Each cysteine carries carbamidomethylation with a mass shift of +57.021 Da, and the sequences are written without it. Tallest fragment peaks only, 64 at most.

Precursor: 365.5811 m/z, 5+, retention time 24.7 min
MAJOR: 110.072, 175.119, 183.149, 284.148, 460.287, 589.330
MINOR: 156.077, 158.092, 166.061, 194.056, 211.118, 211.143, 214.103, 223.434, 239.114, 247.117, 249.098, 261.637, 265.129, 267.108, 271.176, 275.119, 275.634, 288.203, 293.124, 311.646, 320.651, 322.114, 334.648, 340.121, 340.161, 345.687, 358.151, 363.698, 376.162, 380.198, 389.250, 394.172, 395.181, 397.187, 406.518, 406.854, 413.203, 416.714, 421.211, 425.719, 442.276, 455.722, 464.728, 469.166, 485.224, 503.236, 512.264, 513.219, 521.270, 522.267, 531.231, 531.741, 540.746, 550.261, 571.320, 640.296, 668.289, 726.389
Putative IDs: {"[Acetyl]-HMTHHPISDHEATLR": "very likely"}
Molecular formula: C77H118N26O24S; Calculated monoisotopic mass: 1822.8533 Da; Precursor mass error: +8.7 ppm; Share of listed intensity explained: 55%; Backbone bonds with an ion: 10 of 14
Ion assignments: 110.072 imm H, 158.092 y1-17, 175.119 y1, 183.149 int PI-28, 211.118 int TH-28, 211.143 int PI, 239.114 int TH, 249.098 int HE-18, 267.108 int HE, 271.176 y2-17, 288.203 y2, 363.698 y6^2, 380.198 y10^3, 389.250 y3, 413.203 int PISD, 421.211 y7^2, 442.276 y4-18, 455.722 y8-18^2, 460.287 y4, 464.728 y8^2, 469.166 int SDHE, 512.264 y9-18^2, 521.270 y9^2, 550.261 int PISDH, 571.320 y5-18, 589.330 y5, 726.389 y6

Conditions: The origin of the sample is Homo sapiens. For these spectra the fragmentation method was HCD.